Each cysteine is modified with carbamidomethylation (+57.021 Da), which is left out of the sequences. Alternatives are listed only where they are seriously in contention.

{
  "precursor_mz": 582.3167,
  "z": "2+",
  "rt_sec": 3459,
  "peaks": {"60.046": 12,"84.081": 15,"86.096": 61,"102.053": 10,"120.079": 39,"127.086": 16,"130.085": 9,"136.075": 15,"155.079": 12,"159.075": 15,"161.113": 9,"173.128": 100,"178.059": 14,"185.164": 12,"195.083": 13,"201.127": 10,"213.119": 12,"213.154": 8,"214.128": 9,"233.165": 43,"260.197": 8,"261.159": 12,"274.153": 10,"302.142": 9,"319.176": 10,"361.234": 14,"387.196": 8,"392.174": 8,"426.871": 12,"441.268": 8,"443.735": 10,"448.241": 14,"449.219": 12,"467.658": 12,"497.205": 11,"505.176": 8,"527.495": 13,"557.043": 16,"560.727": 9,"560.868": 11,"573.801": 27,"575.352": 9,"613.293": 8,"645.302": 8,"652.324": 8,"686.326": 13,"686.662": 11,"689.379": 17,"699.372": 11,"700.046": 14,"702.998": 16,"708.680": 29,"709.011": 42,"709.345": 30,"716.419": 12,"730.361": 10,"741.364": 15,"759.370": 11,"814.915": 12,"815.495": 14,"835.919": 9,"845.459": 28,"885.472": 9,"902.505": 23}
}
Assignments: nothing assigned
Possible sequences: unidentified
Measured neutral mass: 1162.619 Da

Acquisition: The biological source of the sample is Morus alba. Peptides were produced with trypsin as the protease. Note that the data were acquired on 6550 iFunnel Q-TOF LC/MS with CID fragmentation.